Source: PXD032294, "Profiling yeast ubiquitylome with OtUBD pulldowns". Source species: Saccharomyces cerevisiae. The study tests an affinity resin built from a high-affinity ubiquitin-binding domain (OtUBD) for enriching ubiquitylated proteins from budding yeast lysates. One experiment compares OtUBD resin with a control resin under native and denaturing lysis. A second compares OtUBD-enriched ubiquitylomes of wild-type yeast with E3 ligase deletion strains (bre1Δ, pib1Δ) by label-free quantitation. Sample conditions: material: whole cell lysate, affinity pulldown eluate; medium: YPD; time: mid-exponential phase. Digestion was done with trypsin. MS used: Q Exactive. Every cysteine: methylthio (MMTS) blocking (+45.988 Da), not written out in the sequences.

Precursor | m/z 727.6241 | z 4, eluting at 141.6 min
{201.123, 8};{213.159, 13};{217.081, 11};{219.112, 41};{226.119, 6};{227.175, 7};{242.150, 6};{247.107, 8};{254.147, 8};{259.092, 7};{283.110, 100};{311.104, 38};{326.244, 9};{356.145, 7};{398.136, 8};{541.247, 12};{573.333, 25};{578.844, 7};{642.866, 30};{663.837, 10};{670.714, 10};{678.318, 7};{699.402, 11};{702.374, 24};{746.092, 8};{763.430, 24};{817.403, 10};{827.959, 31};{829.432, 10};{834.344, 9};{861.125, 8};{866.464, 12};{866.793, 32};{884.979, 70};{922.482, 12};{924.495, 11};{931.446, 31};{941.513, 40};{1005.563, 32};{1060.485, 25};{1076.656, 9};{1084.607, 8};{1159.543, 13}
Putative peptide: M(+15.99)YSEEEIKINEQLETLRPEILSAR
Est. probability: 0.90
Next best: none
Modifications: oxidation on M1
Chemical formula: C125H207N33O44S
Precursor mass error: -0.8 ppm
Explained intensity: 61%
Stretches of unproven order: M1-Y2, E4-I7, E14-R24
Identified fragments: a2 (283.110), y15^2 (884.979), y16^2 (941.513), b2 (311.104), y17^2 (1005.563), y22^3+i (866.793), y14^2 (827.959), y11^2 (642.866), y13^2 (763.430), y22^3 (866.464), y12^2 (699.402), internal SE (217.081), y17^3 (670.714), b7-64 (834.344), b3 (398.136), internal LS (201.123), b2-64 (247.107), internal EE (259.092), internal IL (227.175), internal QL (242.150)